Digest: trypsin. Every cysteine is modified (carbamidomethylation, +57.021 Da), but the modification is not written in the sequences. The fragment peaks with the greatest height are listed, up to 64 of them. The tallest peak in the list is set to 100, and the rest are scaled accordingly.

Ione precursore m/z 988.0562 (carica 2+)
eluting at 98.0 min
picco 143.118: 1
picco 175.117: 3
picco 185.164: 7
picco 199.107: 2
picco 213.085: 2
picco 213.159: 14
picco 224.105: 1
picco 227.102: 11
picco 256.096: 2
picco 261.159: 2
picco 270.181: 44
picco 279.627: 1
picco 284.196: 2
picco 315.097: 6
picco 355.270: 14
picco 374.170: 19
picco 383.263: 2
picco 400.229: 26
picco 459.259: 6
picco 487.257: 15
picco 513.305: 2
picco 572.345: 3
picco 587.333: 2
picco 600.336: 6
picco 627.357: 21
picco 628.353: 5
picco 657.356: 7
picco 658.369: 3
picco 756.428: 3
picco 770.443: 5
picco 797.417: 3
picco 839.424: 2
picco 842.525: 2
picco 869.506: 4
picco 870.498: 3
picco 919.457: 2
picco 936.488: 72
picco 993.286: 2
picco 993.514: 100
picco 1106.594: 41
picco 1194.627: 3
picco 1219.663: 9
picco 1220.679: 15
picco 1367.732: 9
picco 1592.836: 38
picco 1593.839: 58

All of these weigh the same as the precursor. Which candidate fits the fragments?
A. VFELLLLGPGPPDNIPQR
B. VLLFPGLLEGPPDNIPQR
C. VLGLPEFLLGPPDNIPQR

It is C, VLGLPEFLLGPPDNIPQR.

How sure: confident
Interpreted peaks: {"175.117": "y1", "185.164": "a2", "199.107": "int PE-CO", "213.085": "int PD", "213.159": "b2", "227.102": "int PE", "261.159": "int FL", "270.181": "b3", "284.196": "int LGL", "355.270": "a4", "374.170": "int PEF", "383.263": "b4", "400.229": "y3", "513.305": "y4", "600.336": "int PEFLL", "627.357": "y5", "657.356": "int PEFLLG", "756.428": "b7", "839.424": "y7", "869.506": "b8", "919.457": "y8-NH3", "936.488": "y8", "993.514": "y9", "1106.594": "y10", "1219.663": "y11", "1592.836": "y14", "1593.839": "y14 iso1"}